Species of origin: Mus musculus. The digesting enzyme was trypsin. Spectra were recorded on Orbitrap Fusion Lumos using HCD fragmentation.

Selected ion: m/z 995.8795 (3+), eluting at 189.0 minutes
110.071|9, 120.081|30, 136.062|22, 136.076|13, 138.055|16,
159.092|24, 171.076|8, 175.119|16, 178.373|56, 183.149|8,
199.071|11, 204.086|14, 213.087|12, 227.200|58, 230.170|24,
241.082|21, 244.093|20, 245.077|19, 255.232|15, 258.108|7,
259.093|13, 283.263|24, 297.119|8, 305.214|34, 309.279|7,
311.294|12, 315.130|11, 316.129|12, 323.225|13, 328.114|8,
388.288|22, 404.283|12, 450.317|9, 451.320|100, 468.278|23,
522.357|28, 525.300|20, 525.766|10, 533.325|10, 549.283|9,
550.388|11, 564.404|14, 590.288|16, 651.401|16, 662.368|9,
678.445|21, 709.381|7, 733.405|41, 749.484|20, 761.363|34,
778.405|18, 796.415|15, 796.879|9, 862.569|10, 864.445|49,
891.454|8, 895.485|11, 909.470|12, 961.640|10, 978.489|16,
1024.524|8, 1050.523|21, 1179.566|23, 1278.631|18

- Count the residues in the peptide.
  Its length is 21 residues.

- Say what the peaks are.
  120.081 F immonium, 159.092 W immonium, 297.119 NEA-18 internal, 305.214 cleaved tag, 315.130 NEA internal, 451.320 y1, 549.283 b2, 564.404 y2, 662.368 b3, 678.445 y3, 733.405 b4, 749.484 y4, 862.569 y5, 864.445 b5, 961.640 y6, 1050.523 b6, 1179.566 b7, 1278.631 b8

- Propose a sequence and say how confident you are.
  [+304.2071]-EDIAMWEVNEAFSVVVLANIK[+304.2071]
Probability: 99%
Other candidates: none close

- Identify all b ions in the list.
  b2, b3, b4, b5, b6, b7 and b8.

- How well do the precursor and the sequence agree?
  Computed m/z 995.8799, giving -0.4 ppm error.

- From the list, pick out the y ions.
  y1, y2, y3, y4, y5 and y6.